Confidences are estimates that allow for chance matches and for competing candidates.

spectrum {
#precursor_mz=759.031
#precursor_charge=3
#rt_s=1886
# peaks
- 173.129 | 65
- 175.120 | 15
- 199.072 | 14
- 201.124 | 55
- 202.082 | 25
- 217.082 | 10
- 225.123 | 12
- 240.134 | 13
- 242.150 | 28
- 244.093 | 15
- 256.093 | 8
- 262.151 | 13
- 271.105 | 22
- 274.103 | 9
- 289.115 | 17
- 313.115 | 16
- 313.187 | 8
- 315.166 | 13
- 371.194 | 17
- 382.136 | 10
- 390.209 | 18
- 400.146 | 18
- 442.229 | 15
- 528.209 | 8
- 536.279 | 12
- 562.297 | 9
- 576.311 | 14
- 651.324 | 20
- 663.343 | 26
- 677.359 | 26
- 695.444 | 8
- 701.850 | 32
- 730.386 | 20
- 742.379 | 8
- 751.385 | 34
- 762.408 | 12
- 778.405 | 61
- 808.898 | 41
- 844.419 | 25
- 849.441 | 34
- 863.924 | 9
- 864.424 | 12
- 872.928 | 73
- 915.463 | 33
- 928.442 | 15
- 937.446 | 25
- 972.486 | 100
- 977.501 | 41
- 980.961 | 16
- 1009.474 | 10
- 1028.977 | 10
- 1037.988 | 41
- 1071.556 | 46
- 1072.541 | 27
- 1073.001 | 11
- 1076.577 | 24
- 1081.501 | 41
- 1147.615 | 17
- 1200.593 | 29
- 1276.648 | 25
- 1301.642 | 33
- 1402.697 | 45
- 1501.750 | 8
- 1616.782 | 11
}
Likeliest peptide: ISGGSEGADVTTEVGHTTSVQSR
Est. probability: 0.99
Formula: C91H151N29O39
Intensity explained: 74%
Bond coverage: 21 of 22
From protein: Sigma-54 dependent transcriptional regulator, Fis family (MXAN_2501, Q1D9F3)
Taxon: Myxococcus xanthus
Measured neutral mass: 2274.071 Da
Annotation: y1 (175.120), y2 (262.151), y3 (390.209), y5 (576.311), y6 (677.359), y7 (778.405), y8 (915.463), y9 (972.486), y10 (1071.556), y10++ (536.279), y11 (1200.593), y12 (1301.642), y12++ (651.324), y13 (1402.697), y13++ (701.850), y14 (1501.750), y14++ (751.385), y15 (1616.782), y15++ (808.898), y16++ (844.419), y17++ (872.928), y18++ (937.446), y19++ (980.961), y20++ (1009.474), y21++ (1037.988), y22++ (1081.501), b2 (201.124), b4 (315.166), y14-H2O++ (742.379), y17-H2O++ (863.924), y17-NH3++ (864.424), y18-H2O++ (928.442), y21-H2O++ (1028.977), y22-NH3++ (1073.001), b3-H2O (240.134), a2 (173.129), internal-SE-H2O (199.072), internal-SGG (202.082), internal-SE (217.082), internal-GAD (244.093), internal-GSE-H2O (256.093), internal-GSE (274.103), internal-SGGS (289.115)
Further peaks fit a co-eluting peptide: LQEAVQSVTGATGTR [z=2] - b2 (242.150), b3 (371.194), b4 (442.229), y6 (562.297), y7 (663.343), y8 (762.408), y9 (849.441), y10 (977.501), y11 (1076.577), y13 (1276.648)

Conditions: Sampled organism(s): Myxococcus xanthus DK 1622. Experimental condition: strain: DK1622 derivative. Protein cleavage by trypsin. The measurements were made on Q Exactive.